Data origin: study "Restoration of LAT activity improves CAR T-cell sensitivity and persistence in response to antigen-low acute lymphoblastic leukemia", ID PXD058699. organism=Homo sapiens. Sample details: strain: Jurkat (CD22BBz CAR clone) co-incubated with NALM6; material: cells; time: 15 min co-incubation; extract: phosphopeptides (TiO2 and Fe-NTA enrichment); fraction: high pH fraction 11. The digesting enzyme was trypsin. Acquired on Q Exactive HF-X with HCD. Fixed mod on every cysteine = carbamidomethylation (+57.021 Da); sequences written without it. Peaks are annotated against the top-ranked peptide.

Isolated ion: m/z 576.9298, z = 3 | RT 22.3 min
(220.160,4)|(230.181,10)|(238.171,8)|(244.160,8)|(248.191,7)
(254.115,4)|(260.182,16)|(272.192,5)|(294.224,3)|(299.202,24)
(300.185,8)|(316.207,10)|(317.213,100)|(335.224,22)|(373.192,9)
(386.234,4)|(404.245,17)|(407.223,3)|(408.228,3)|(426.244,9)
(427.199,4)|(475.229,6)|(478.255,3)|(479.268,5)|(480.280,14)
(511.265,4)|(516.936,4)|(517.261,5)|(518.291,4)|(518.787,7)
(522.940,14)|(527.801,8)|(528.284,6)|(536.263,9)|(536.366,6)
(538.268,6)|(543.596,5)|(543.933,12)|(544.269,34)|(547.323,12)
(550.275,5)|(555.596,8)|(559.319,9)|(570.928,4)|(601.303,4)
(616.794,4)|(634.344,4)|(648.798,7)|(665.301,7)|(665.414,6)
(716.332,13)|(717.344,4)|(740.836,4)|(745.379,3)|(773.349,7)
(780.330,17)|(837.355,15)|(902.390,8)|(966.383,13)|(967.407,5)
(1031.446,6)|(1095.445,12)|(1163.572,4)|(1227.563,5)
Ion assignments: 238.17 (y2); 335.22 (y3); 634.34 (y5); 475.23 (y8²⁺); 260.18 (b2); 407.22 (b3); 536.26 (b4); 665.30 (b5); 780.33 (b6); 837.36 (b7); 966.38 (b8); 1095.45 (b9); 1227.56 (b10); 220.16 (y2-H2O); 317.21 (y3-H2O); 404.25 (y4-H3PO4); 536.37 (y5-H3PO4); 665.41 (y6-H3PO4); 745.38 (y6-H2O); 373.19 (y6-H2O²⁺); 426.24 (y8-H3PO4²⁺); 601.30 (b5-CH4SO); 716.33 (b6-CH4SO); 773.35 (b7-CH4SO); 1031.45 (b9-CH4SO); 648.80 (b11-H3PO4²⁺); 740.84 (b13-H3PO4²⁺); 544.27 (precursor-H3PO4³⁺); 555.60 (precursor-CH4SO³⁺); 570.93 (precursor-H2O³⁺)
Call: R[Label:13C(6)]PM[Oxidation]EEDGEEK[Label:2H(4)]S[Phospho]PSK[Label:2H(4)] [99%]
Mods: a heavy SILAC label on R1, oxidation on M3, a SILAC label on K10, phosphorylation on S11 and a SILAC label on K14 | Formula: C59[13C]6H100[2H]8N19O31PS | Species: Homo sapiens | Order not fixed by the main ion series: R1-P2, S13-K14